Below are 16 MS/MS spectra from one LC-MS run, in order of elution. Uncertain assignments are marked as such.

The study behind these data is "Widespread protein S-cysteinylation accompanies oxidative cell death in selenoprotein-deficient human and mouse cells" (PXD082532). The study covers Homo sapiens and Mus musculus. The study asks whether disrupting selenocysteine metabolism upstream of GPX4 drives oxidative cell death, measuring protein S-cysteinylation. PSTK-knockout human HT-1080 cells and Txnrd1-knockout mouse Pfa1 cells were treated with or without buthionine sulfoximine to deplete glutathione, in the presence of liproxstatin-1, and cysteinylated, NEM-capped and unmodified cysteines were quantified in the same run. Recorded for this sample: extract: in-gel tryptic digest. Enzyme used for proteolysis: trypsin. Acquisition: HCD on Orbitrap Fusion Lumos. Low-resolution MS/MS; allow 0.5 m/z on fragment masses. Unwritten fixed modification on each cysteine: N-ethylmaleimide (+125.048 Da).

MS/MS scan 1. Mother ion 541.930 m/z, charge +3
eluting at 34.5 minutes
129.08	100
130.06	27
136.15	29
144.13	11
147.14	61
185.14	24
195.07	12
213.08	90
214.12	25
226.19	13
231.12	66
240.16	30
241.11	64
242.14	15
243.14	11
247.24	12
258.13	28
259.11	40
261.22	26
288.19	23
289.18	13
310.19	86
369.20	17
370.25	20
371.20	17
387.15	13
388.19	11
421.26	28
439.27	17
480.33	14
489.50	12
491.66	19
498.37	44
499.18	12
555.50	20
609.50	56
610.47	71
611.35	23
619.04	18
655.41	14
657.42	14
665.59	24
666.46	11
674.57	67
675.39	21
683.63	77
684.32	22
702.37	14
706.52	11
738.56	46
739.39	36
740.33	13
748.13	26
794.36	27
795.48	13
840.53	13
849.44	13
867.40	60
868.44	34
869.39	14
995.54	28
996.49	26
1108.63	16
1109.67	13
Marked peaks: y1 at 147.14; y2 at 310.19; y3 at 439.27; y5 at 609.50; y7 at 867.40; y8 at 995.54; y8++ at 498.37; y9 at 1108.63; y10++ at 619.04; y11++ at 683.63; y12++ at 748.13; b2 at 259.11; y1-H2O at 129.08; y3-H2O at 421.26; y7-H2O at 849.44; b2-H2O at 241.11; a2 at 231.12; Imm-Y at 136.15; y7 iso1 at 868.44; y9 iso1 at 1109.67
Likeliest peptide: (ac)-SEEQLKEEGIEYK, 45%
Observed mass: 1622.768 Da

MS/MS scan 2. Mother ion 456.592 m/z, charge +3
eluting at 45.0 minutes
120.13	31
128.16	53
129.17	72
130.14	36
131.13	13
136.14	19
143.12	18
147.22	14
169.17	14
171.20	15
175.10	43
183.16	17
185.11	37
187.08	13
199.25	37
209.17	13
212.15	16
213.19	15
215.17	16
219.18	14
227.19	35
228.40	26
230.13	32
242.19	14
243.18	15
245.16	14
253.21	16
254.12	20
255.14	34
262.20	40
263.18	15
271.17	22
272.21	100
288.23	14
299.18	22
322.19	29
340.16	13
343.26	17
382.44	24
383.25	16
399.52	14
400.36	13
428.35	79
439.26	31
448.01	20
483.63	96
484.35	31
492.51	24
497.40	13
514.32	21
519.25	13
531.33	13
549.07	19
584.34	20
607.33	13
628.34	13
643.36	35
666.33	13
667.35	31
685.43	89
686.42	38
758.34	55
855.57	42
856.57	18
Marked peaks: y1 at 175.10; y2 at 272.21; y11++ at 584.34; b8 at 855.57; b8++ at 428.35; b10++ at 492.51; b11++ at 549.07; y2-H2O at 254.12; b2-H2O at 183.16; b8 iso1 at 856.57
Likeliest peptide: (ac)-GTVAVQEKAGLPR, 85%
Matched intensity: 22%; Backbone bonds with an ion: 5 of 12; Protein: Protein NEDD1 (NEDD1, Q8NHV4); Observed mass: 1366.754 Da

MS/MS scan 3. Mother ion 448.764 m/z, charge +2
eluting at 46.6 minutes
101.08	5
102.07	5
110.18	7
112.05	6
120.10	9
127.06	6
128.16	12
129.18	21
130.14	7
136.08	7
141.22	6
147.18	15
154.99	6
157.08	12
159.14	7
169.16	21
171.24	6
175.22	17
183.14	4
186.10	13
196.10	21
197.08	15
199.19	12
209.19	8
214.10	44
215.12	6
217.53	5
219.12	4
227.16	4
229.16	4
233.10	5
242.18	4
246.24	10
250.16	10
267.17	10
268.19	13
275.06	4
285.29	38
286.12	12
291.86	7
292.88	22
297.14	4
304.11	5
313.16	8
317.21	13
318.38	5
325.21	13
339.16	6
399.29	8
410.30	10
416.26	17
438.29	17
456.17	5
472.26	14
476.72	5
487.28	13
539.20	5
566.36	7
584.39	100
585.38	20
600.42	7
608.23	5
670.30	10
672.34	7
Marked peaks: y1 at 147.18; y3 at 317.21; y4 at 416.26; y5 at 487.28; y6 at 584.39; y6++ at 292.88; b1 at 157.08; b2 at 214.10; b3 at 313.16; b4 at 410.30; y2-H2O at 242.18; y4-NH3 at 399.29; y6-H2O at 566.36; b2-H2O at 196.10; a2 at 186.10; a3 at 285.29; a1 or y1-H2O at 129.18; y6 iso1 at 585.38
Likeliest peptide: (ac)-NGVPAVGLK, 85%
Matched intensity: 51%; Backbone bonds with an ion: 7 of 8; Observed mass: 895.513 Da

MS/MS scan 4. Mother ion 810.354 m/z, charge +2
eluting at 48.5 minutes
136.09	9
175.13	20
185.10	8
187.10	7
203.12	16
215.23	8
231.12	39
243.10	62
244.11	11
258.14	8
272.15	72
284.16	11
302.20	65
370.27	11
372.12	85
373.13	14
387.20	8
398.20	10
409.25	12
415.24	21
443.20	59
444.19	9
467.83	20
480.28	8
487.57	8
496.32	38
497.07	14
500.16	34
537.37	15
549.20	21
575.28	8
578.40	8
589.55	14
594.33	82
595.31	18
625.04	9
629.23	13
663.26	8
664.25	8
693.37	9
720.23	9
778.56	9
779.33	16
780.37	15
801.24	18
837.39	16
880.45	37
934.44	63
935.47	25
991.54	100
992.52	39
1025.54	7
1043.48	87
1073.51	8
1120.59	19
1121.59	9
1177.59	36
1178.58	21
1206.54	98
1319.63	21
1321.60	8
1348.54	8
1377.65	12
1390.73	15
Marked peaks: no ion series assigned
Likeliest peptide: unassigned
Observed mass: 1618.693 Da

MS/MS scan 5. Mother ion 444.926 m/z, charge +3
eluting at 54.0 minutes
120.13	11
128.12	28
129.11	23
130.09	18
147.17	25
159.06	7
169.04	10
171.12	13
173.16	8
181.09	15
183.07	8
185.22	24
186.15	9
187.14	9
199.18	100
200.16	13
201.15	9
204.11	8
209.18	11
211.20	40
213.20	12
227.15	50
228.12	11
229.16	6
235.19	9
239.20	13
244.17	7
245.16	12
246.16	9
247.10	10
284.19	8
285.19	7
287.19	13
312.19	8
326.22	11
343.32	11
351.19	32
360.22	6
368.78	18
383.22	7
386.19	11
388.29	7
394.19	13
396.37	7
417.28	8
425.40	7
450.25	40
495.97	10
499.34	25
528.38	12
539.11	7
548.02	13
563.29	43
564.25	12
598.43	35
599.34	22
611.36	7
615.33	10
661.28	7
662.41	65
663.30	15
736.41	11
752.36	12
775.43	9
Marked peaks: y1 at 147.17; y3 at 343.32; y5 at 528.38; y7 at 736.41; y7++ at 368.78; y8++ at 425.40; y11++ at 548.02; b2 at 239.20; b3 at 326.22; b4 at 383.22; a2 at 211.20
Likeliest peptide: (+26)-VLSGTIHAGQPVK, 90%
Matched intensity: 16%; Backbone bonds with an ion: 8 of 12; Observed mass: 1331.756 Da

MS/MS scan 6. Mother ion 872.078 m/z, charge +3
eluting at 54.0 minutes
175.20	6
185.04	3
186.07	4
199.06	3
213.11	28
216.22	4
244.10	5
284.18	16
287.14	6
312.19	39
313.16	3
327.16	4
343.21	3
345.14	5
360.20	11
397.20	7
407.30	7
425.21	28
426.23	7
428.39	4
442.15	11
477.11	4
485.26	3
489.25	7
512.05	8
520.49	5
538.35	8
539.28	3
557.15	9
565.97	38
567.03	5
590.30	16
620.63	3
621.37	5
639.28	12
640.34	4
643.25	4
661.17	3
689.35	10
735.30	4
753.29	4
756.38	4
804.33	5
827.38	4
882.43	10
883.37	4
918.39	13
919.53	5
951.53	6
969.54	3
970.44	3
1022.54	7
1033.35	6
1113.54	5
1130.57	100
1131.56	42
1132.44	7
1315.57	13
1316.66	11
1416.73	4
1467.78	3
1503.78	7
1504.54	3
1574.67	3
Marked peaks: y1 at 175.20; y3 at 360.20; y4 at 489.25; y5 at 590.30; y6 at 689.35; y6++ at 345.14; y7 at 804.33; y8 at 918.39; y9 at 1033.35; y10 at 1130.57; y10++ at 565.97; y12 at 1315.57; y13 at 1416.73; y14 at 1503.78; y15 at 1574.67; b2 at 213.11; b3 at 312.19; b4 at 425.21; b5 at 538.35; b6 at 639.28; b7 at 753.29; b8 at 882.43; b9 at 969.54; y3-NH3 at 343.21; y10-NH3 at 1113.54; b4-H2O at 407.30; b6-H2O at 621.37; b9-H2O at 951.53; b10-H2O at 1022.54; a2 at 185.04; a3 at 284.18; b4 iso1 at 426.23; b5 iso1 at 539.28; b6 iso1 at 640.34; b8 iso1 at 883.37; y8 iso1 at 919.53; y10 iso1 at 1131.56; y12 iso1 at 1316.66
Likeliest peptide: (+26)-EGVILTNESAASTGQPDNDVTEGQR, 90%
Matched intensity: 80%; Backbone bonds with an ion: 21 of 24; Protein: RNA cytosine C(5)-methyltransferase NSUN2 (NSUN2, Q08J23); Observed mass: 2613.212 Da

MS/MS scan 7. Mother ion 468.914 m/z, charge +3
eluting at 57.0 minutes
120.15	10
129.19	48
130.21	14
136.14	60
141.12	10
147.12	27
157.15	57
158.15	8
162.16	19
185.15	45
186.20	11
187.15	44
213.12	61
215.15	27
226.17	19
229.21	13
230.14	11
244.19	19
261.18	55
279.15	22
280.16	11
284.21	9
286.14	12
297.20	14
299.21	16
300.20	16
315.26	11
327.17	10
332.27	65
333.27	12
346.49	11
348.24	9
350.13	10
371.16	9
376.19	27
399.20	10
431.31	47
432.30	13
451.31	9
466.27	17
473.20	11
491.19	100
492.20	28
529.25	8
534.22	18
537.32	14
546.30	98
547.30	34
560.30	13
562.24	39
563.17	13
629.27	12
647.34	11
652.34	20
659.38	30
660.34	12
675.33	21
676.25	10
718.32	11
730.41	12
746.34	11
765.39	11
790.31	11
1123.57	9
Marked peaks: y1 at 147.12; y3++ at 213.12; y4 at 562.24; y5 at 675.33; y8++ at 537.32; y10+++ at 431.31; b2 at 261.18; b3 at 332.27; b6 at 730.41; b8++ at 491.19; y1-H2O at 129.19; b5-H2O++ at 300.20; Imm-F at 120.15; Imm-Y at 136.14; y4 iso1 at 563.17; y5 iso1 at 676.25
Likeliest peptide: (ac)-AFAERIIHDYK, 80%
Observed mass: 1403.720 Da

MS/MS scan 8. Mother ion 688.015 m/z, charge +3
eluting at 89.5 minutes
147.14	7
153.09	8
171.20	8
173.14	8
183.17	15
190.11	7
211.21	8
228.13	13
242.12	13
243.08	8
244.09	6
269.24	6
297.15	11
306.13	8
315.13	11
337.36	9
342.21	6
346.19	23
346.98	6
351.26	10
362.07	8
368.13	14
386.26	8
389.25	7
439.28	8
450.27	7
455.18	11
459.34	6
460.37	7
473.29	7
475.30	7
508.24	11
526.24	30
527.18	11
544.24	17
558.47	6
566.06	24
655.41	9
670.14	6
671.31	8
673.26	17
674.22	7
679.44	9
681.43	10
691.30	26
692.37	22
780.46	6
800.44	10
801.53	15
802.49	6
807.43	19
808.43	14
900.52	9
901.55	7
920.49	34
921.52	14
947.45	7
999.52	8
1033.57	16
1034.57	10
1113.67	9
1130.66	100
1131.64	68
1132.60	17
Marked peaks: y1 at 147.14; y3 at 351.26; y4 at 450.27; y6 at 692.37; y7 at 807.43; y8 at 920.49; y9 at 1033.57; y10 at 1130.66; y10++ at 566.06; b2 at 171.20; b3 at 228.13; b4 at 315.13; b5 at 386.26; b6 at 473.29; b7 at 544.24; b8 at 691.30; b2-H2O at 153.09; b4-H2O at 297.15; b5-H2O at 368.13; b6-H2O at 455.18; b7-H2O at 526.24; b8-H2O at 673.26; b7-H2O iso1 at 527.18; b8-H2O iso1 at 674.22; y8 iso1 at 921.52; y9 iso1 at 1034.57; y10 iso1 at 1131.64
Likeliest peptide: (ac)-AGGSASAM(ox)LQPLLDNQVGFK, 85%
Matched intensity: 61%; Backbone bonds with an ion: 15 of 19; Observed mass: 2061.023 Da

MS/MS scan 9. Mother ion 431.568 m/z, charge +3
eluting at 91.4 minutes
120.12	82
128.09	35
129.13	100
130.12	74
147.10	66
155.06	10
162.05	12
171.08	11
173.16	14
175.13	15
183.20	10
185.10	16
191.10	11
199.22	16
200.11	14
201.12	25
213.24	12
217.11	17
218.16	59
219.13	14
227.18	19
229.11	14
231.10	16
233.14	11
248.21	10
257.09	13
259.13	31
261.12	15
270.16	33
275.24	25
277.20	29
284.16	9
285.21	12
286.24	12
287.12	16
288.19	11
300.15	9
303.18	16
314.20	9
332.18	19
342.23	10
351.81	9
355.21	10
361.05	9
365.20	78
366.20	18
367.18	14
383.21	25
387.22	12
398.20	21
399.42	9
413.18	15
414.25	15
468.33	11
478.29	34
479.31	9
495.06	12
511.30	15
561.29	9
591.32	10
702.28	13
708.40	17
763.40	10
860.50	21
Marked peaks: y1 at 147.10; y2 at 218.16; y3 at 365.20; y4 at 478.29; y5 at 591.32; y7 at 763.40; y8 at 860.50; y9++ at 495.06; b3++ at 217.11; b6 at 702.28; b6++ at 351.81; y1-H2O at 129.13; y2-NH3 at 201.12; b2-H2O at 287.12; Imm-F at 120.12; y3 iso1 at 366.20; y4 iso1 at 479.31
Likeliest peptide: (ac)-DFKPGDLIFAK, 85%
Matched intensity: 43%; Backbone bonds with an ion: 8 of 10; Observed mass: 1291.682 Da

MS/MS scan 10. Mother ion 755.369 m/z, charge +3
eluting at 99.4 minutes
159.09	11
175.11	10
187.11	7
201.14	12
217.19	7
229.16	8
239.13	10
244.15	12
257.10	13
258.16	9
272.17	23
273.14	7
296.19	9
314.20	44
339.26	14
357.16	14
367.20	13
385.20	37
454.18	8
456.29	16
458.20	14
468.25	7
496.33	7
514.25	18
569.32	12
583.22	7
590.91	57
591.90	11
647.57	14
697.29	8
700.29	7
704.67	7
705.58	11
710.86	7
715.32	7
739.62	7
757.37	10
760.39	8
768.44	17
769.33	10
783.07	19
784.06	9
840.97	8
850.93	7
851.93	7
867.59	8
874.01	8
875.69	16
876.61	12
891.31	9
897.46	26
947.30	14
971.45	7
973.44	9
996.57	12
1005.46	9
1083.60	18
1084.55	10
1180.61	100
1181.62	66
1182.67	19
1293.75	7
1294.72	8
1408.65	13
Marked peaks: y1 at 175.11; y4 at 456.29; y5 at 569.32; y6 at 697.29; y7 at 768.44; y8 at 897.46; y9 at 996.57; y10 at 1083.60; y11 at 1180.61; y11++ at 590.91; y12 at 1293.75; y12++ at 647.57; y13 at 1408.65; y15++ at 783.07; b2 at 257.10; b3 at 314.20; b4 at 385.20; b5 at 514.25; b6 at 700.29; b7 at 757.37; b9 at 971.45; b2-H2O at 239.13; b3-H2O at 296.19; b4-H2O at 367.20; b5-H2O at 496.33; a2 at 229.16; a4 at 357.16; Imm-W at 159.09; y7 iso1 at 769.33
Likeliest peptide: (ac)-VDGAEWGVDLPSVEAQLGSHR, 85%
Matched intensity: 57%; Backbone bonds with an ion: 17 of 20; Protein: Plectin (PLEC, Q15149); Observed mass: 2263.085 Da

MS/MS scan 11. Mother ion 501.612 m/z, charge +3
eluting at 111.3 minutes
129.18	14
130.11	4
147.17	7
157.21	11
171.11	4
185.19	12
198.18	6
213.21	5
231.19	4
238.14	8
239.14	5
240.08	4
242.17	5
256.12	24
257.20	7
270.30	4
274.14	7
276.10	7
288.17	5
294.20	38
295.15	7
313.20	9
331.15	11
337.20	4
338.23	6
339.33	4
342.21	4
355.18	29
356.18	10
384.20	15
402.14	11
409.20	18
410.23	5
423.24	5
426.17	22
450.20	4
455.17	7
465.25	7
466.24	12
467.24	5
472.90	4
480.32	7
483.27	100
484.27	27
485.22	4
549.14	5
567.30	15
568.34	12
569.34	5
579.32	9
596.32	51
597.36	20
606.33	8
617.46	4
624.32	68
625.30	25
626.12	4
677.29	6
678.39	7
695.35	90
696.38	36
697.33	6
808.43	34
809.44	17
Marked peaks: y1 at 147.17; y2 at 294.20; y3 at 409.20; y4 at 480.32; y5 at 567.30; y6 at 624.32; y8 at 808.43; b2 at 256.12; b3 at 355.18; b4 at 426.17; b5 at 483.27; b6 at 596.32; y6-H2O at 606.33; b2-H2O at 238.14; b3-H2O at 337.20; b5-H2O at 465.25; b5-NH3 at 466.24; b6-NH3 at 579.32; y7 or b7 at 695.35; b3 iso1 at 356.18; y3 iso1 at 410.23; b5-NH3 iso1 at 467.24; b5 iso1 at 484.27; b6 iso1 at 597.36; y6 iso1 at 625.30; y8 iso1 at 809.44
Likeliest peptide: (ac)-VNVAGLVLAGSADFK, 85%
Matched intensity: 70%; Backbone bonds with an ion: 12 of 14; Observed mass: 1501.814 Da

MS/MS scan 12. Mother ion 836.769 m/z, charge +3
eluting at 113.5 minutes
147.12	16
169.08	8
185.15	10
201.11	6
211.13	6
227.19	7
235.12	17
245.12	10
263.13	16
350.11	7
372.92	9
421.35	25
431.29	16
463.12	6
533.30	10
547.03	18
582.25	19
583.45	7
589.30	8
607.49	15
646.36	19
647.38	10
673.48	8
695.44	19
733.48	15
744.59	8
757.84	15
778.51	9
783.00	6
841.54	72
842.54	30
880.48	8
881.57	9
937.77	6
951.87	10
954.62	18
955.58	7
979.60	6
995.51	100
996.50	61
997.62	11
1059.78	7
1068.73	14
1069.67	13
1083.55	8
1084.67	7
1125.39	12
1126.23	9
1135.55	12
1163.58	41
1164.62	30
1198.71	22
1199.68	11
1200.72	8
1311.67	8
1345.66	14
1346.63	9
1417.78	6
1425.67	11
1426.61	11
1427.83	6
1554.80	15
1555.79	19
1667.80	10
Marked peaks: no ion series assigned
Likeliest peptide: no reliable match
Observed mass: 2507.285 Da

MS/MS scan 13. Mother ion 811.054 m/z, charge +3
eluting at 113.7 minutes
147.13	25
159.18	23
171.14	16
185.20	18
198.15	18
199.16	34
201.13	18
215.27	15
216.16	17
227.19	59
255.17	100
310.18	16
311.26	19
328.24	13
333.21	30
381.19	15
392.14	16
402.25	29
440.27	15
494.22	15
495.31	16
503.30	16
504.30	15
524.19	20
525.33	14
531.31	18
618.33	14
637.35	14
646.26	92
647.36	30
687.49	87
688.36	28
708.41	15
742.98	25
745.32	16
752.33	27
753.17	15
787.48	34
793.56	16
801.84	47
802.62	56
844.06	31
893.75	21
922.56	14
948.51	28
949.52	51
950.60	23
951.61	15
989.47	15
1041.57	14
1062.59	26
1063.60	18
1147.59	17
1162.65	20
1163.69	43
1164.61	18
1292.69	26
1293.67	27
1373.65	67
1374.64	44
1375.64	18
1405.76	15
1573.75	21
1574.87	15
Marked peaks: y1 at 147.13; y2 at 333.21; y4 at 503.30; y5 at 618.33; y8 at 989.47; y8++ at 495.31; y10 at 1147.59; y12 at 1373.65; y12++ at 687.49; y13++ at 752.33; y14 at 1573.75; y14++ at 787.48; y15++ at 844.06; y16++ at 893.75; b2 at 255.17; b3 at 402.25; b4 at 531.31; b5 at 646.26; b6 at 745.32; y13-H2O++ at 742.98; a2 at 227.19; Imm-W at 159.18; b5 iso1 at 647.36; y12 iso1 at 1374.64; y14 iso1 at 1574.87
Likeliest peptide: (+26)-IDFEDVIAEPEGTHSFDGIWK, 85%
Matched intensity: 51%; Backbone bonds with an ion: 14 of 20; Observed mass: 2430.140 Da

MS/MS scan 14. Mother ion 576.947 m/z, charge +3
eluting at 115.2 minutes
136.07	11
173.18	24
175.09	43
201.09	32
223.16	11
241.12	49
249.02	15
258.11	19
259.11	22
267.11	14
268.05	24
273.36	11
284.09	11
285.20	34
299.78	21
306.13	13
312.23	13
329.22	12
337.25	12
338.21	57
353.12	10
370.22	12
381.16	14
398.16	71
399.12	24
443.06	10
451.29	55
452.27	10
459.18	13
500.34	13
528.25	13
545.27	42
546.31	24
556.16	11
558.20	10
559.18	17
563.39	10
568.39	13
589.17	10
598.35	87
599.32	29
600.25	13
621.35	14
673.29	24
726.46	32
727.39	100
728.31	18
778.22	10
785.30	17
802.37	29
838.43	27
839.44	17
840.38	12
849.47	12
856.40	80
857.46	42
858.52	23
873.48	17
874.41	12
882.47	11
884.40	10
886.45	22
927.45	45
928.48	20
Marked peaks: y1 at 175.09; y2 at 338.21; y3 at 451.29; y4 at 598.35; y4++ at 299.78; y5 at 727.39; y6 at 856.40; y7 at 927.45; b2 at 285.20; b3 at 398.16; b4 at 545.27; b5 at 673.29; b6 at 802.37; b7 at 873.48; b2-H2O at 267.11; b2-NH3 at 268.05; b3-NH3 at 381.16; b4-NH3 at 528.25; a3 at 370.22; Imm-Y at 136.07; b3 iso1 at 399.12; y3 iso1 at 452.27; y4 iso1 at 599.32; y5 iso1 at 728.31; y6 iso1 at 857.46; b7 iso1 at 874.41; y7 iso1 at 928.48
Likeliest peptide: (ac)-QNLFQEAEEFLYR, 85%
Matched intensity: 61%; Backbone bonds with an ion: 11 of 12; Protein: Proteasome activator complex subunit 2 (PSME2, Q9UL46); Observed mass: 1727.819 Da

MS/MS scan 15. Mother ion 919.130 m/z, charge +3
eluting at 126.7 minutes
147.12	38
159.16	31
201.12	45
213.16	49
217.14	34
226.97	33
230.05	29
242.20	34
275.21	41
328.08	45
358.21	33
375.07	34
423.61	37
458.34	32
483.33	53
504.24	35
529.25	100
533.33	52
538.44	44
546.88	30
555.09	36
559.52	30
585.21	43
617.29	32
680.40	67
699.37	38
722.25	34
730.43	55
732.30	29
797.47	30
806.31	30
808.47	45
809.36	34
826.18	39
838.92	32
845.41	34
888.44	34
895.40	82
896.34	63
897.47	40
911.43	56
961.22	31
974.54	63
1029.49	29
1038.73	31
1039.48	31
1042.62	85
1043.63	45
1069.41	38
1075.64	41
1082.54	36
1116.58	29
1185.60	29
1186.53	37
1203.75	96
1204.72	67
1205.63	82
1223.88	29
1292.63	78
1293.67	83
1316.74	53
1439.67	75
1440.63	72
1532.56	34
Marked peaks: y5 at 533.33; y6 at 680.40; y7 at 808.47; y8 at 895.40; y9 at 1042.62; y10 at 1205.63; y11 at 1292.63; y12 at 1439.67; b2++ at 147.12; b4 at 504.24; b5 at 617.29; b6 at 730.43; b7 at 845.41; b9 at 1075.64; b9++ at 538.44; b10 at 1203.75; b11 at 1316.74; b12++ at 732.30; b17++ at 1038.73; y21-NH3++ at 1223.88; b2-H2O at 275.21; b10-H2O at 1185.60; b17-H2O++ at 1029.49; b8 or b16++ at 974.54; y9 iso1 at 1043.63; b10 iso1 at 1204.72; y12 iso1 at 1440.63
Likeliest peptide: (ac)-HLPNLLDETQIFSYFSQFGTVTR, 30%
Observed mass: 2754.368 Da

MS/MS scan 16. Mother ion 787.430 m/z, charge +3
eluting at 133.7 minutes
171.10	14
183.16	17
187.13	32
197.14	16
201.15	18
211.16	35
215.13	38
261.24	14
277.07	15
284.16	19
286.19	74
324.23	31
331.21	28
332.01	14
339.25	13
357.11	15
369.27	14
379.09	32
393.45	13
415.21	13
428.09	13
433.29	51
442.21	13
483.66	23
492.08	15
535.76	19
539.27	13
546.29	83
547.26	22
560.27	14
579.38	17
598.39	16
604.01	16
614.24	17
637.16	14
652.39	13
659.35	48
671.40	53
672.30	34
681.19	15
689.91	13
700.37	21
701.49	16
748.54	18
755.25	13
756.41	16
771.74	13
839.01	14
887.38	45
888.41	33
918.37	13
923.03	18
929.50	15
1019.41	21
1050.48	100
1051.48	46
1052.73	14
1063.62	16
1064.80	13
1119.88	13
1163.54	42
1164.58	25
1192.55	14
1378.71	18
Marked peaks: y3 at 331.21; y6 at 614.24; y7 at 671.40; y9 at 887.38; y10 at 1050.48; y11 at 1163.54; y13 at 1378.71; y13++ at 689.91; b2 at 215.13; b3 at 286.19; b4 at 433.29; b5 at 546.29; b6 at 659.35; b7 at 756.41; y4-H2O at 442.21; b2-H2O at 197.14; b4-H2O at 415.21; a2 at 187.13; b5 iso1 at 547.26; y9 iso1 at 888.41; y10 iso1 at 1051.48; y11 iso1 at 1164.58
Likeliest peptide: (ac)-TAAFLLPILSQIYTDGPGEALK, 90%
Matched intensity: 54%; Backbone bonds with an ion: 13 of 21; Observed mass: 2359.268 Da